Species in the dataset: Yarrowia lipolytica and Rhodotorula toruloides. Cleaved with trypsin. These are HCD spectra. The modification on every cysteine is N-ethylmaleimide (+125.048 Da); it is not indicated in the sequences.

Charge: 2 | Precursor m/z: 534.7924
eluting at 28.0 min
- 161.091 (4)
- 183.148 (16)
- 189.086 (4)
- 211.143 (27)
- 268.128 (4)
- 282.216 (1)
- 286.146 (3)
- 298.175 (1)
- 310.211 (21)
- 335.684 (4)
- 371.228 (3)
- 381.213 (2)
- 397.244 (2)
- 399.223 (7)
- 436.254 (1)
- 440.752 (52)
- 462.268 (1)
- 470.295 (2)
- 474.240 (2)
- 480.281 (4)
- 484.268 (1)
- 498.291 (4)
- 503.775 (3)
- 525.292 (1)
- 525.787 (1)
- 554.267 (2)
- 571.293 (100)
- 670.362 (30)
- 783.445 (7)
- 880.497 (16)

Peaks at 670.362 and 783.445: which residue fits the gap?
Delta = 113.083; match: leucine or isoleucine (L/I) (residue mass 113.084).

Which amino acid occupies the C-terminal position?
Arginine [R].

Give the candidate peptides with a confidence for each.
TSPIVPGQNR, 99%

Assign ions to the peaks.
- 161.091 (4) a2
- 183.148 (16) internal PI-CO
- 189.086 (4) b2
- 211.143 (27) internal PI
- 268.128 (4) b3-H2O
- 282.216 (1) unknown
- 286.146 (3) unknown
- 298.175 (1) internal SPI
- 310.211 (21) internal PIV
- 335.684 (4) y6++
- 371.228 (3) a4
- 381.213 (2) b4-H2O
- 397.244 (2) internal SPIV
- 399.223 (7) b4
- 436.254 (1) unknown
- 440.752 (52) y8++
- 462.268 (1) unknown
- 470.295 (2) a5
- 474.240 (2) y4
- 480.281 (4) b5-H2O
- 484.268 (1) y9++
- 498.291 (4) b5
- 503.775 (3) unknown
- 525.292 (1) unknown
- 525.787 (1) parent-H2O++
- 554.267 (2) y5-NH3
- 571.293 (100) y5
- 670.362 (30) y6
- 783.445 (7) y7
- 880.497 (16) y8

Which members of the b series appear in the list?
b2, b4 and b5.